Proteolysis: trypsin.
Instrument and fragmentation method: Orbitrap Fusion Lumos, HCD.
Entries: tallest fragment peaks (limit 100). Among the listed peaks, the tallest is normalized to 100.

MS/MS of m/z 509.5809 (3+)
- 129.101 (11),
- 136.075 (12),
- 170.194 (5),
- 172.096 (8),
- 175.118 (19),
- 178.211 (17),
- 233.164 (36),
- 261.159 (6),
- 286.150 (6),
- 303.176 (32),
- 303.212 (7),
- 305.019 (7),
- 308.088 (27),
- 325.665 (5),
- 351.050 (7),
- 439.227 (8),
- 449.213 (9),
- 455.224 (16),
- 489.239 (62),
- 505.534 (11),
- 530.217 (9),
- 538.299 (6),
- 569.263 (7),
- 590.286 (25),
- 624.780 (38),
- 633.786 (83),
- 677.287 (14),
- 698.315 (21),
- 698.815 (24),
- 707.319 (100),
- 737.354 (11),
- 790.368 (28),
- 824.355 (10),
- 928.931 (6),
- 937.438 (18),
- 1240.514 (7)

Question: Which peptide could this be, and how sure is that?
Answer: {"IFEREDFTGEGAR": "99%"}

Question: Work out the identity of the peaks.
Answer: y1 175.118; a2 233.164; b2 261.159; y3-NH3 286.150; y3 303.176; y5 489.239; int ERED 530.217; y10++ 569.263; y6 590.286; y11-H2O++ 624.780; y11++ 633.786; y12-H2O++ 698.315; y12-H2O++ isotope 698.815; y12++ 707.319; y7 737.354; b6 790.368; b7 937.438

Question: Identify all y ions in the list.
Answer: y1, y3, y5, y6, y7, y10, y11 and y12.